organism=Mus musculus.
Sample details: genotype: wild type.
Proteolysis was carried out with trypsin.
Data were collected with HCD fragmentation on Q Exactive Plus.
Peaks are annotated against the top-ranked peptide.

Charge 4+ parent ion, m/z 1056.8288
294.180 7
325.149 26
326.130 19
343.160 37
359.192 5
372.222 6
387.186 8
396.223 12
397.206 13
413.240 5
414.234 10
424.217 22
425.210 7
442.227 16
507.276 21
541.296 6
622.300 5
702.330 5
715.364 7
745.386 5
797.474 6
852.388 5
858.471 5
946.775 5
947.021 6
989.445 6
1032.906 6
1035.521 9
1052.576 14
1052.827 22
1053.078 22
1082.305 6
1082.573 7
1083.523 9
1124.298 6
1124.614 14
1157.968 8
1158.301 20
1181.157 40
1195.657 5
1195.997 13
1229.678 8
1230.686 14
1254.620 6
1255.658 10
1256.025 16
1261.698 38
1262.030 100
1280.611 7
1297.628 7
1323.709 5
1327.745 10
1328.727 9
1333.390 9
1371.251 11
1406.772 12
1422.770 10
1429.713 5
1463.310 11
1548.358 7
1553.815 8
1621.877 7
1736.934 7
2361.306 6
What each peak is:
| m/z | ion |
|---|---|
| 507.28 | y5 |
| 622.30 | y6 |
| 852.39 | y8 |
| 989.45 | y9 |
| 1553.82 | y15 |
| 2361.31 | y22 |
| 1181.16 | y22++ |
| 1230.69 | y23++ |
| 1327.75 | y24++ |
| 1371.25 | y25++ |
| 1406.77 | y26++ |
| 1463.31 | y27++ |
| 1548.36 | y29++ |
| 1621.88 | y30++ |
| 1124.30 | y32+++ |
| 1157.97 | y33+++ |
| 1195.66 | y34+++ |
| 1261.70 | y36+++ |
| 343.16 | b3 |
| 442.23 | b4 |
| 325.15 | b3-H2O |
| 326.13 | b3-NH3 |
| 424.22 | b4-H2O |
| 425.21 | b4-NH3 |
| 414.23 | a4 |
| 1052.58 | prec-NH3++++ |
| 413.24 | int(PTLT) |
| 541.30 | int(PTLTGA) |
| 1052.83 | prec-NH3++++ isotope |
| 1053.08 | prec-NH3++++ 2nd isotope |
| 1158.30 | y33+++ isotope |
| 1196.00 | y34+++ isotope |
| 1262.03 | y36+++ isotope |
Suggested sequence: QVDVPTLTGAFGILASH(+57.02)VPTLQVLRPGLVVVHTEDGTTTK
Confidence in the match: about even, 40%
Other contenders: none of these (about even, 60%)
Measured neutral mass: 4223.286 Da